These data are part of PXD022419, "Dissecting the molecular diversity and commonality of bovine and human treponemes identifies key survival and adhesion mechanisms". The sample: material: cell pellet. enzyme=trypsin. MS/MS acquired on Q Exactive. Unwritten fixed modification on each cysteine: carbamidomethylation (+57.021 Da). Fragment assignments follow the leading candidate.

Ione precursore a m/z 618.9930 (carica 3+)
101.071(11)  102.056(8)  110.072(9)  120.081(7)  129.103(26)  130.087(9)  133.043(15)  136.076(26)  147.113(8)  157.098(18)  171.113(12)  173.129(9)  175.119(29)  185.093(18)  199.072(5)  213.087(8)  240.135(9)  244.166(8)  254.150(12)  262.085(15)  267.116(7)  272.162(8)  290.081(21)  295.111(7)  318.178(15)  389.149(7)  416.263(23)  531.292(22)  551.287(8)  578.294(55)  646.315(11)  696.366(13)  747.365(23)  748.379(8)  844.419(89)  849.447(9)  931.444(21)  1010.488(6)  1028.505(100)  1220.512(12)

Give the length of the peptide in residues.
A total of 16 residues.

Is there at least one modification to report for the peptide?
None to report.

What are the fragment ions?
101.071 (a1), 102.056 (Imm-E), 175.119 (y1), 185.093 (b3-NH3(2+)), 240.135 (b2-NH3), 416.263 (y3), 531.292 (y4), 646.315 (y5), 696.366 (b6-H2O), 747.365 (y6), 844.419 (y7), 931.444 (y8), 1010.488 (y9-H2O), 1028.505 (y9)

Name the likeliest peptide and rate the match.
QKELQSIPSPTDDQIR
Certainty: 99%

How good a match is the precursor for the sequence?
The calculated m/z equals 618.9900; accordingly, the error equals +4.8 ppm.

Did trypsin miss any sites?
Missed after K2; count 1.

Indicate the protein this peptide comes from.
PpiC domain-containing protein (HMPREF9195_00652, A0AA87NS34, Treponema medium), residues 160 to 175.